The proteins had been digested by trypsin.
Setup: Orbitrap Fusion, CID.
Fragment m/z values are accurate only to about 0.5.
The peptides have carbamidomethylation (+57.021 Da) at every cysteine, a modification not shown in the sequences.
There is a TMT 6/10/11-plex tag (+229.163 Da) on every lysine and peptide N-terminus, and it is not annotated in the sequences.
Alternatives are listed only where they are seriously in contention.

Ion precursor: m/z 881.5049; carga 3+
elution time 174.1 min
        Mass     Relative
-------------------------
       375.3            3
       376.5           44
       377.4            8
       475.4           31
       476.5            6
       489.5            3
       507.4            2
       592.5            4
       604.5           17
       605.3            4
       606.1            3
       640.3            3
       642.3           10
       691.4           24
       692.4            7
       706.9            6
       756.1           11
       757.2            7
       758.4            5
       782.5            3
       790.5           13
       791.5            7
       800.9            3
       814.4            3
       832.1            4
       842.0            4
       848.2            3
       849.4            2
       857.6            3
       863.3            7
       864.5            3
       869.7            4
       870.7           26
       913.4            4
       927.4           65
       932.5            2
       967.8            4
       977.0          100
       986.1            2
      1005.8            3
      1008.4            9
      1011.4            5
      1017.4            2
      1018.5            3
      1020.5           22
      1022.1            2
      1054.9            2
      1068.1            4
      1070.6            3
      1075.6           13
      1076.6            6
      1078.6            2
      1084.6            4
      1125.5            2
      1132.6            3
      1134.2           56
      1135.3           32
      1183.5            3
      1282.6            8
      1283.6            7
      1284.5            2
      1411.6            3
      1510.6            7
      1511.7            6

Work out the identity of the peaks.
ion	m/z
y1	376.5
y1 M+1	377.4
y2	475.4
y2 M+1	476.5
y3	604.5
y3 M+1	605.3
y4	691.4
y4 M+1	692.4
b11 2+	756.1
y5	790.5
y5 M+1	791.5
b14 2+	870.7
b15 2+	927.4
b16 2+	977.0
b17 2+	1020.5
y17 2+	1022.1
b7	1070.6
b18-H2O 2+	1075.6
b18 2+	1084.6
y9	1132.6
b19 2+	1134.2

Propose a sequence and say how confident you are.
QIETLQQLVEVDGGIVSEVK (confident)

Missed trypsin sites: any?
Missed sites: 0.

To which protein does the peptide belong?
Angiopoietin-related protein 2 (Angptl2, Q9R045), residues 102 to 121.